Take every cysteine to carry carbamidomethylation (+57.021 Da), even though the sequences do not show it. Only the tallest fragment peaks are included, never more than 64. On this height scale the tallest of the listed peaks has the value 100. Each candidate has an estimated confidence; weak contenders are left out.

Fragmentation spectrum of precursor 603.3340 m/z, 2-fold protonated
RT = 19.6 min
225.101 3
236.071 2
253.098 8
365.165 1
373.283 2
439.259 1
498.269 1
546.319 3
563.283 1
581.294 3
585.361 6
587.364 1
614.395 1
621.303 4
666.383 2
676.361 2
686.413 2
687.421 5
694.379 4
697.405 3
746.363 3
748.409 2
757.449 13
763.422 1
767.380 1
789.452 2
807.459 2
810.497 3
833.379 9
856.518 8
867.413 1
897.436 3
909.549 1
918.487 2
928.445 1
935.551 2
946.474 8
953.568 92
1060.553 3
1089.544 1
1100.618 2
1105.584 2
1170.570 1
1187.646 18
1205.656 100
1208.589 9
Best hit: DHPVATPDILK
Confidence: 0.99
Modified residues: none; Chemical formula: C54H88N14O17; Precursor mass error: +6.8 ppm; Matched intensity: 76%; Backbone bonds with an ion: 7 of 10; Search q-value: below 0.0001; Stretches of unproven order: D1-H2, P7-D8, L10-K11
Fragment annotation: a2 (225.101), b2 (253.098), y3 (373.283), internal PDIL (439.259), internal PVATPD (581.294), y5 (585.361), b6 (621.303), y6 (686.413), y7 (757.449), b8 (833.379), y8 (856.518), b9-H2O (928.445), y9-H2O (935.551), b9 (946.474), y9 (953.568), prec (1205.656)

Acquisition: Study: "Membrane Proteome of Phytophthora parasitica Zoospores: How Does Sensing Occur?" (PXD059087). Sample species: Phytophthora nicotianae. Conditions of this sample: material: zoospore flagella membrane fraction; time: zoospore stage; medium: V8 liquid medium, then 2% water agar for 7 days, zoospores released in water; extract: membrane-enriched (Mem-PER), SDS-PAGE gel band in-gel tryptic digest. The sample was digested using trypsin. The mass spectrometer used for acquisition was timsTOF Pro.